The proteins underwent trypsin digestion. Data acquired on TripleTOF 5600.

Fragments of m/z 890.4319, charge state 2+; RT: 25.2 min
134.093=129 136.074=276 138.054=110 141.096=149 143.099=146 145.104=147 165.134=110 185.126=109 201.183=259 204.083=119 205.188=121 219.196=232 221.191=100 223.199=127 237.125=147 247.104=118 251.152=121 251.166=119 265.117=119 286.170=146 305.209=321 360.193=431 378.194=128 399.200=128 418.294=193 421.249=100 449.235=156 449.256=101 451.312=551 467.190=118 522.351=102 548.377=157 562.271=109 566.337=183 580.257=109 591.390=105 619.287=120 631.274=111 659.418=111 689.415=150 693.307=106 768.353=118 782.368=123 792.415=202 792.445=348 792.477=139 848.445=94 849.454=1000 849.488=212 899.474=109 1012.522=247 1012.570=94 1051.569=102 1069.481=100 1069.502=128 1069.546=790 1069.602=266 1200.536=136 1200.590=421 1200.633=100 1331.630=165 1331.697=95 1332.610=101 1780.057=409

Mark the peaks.
136.07 [immonium Y]; 185.13 [internal IA]; 237.13 [a2]; 247.10 [b2-H2O]; 265.12 [b2]; 360.19 [b3-H2O]; 449.24 [b4]; 451.31 [y1]; 562.27 [b5-H2O]; 566.34 [y2]; 693.31 [b6-H2O]; 768.35 [b7]; 792.45 [y4]; 849.45 [y5]; 1012.52 [y6]; 1069.55 [y7]; 1200.59 [y8]; 1331.63 [y9]

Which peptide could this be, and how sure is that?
{"YTIAMMGYGPEDK[iTRAQ8plex]": "high"}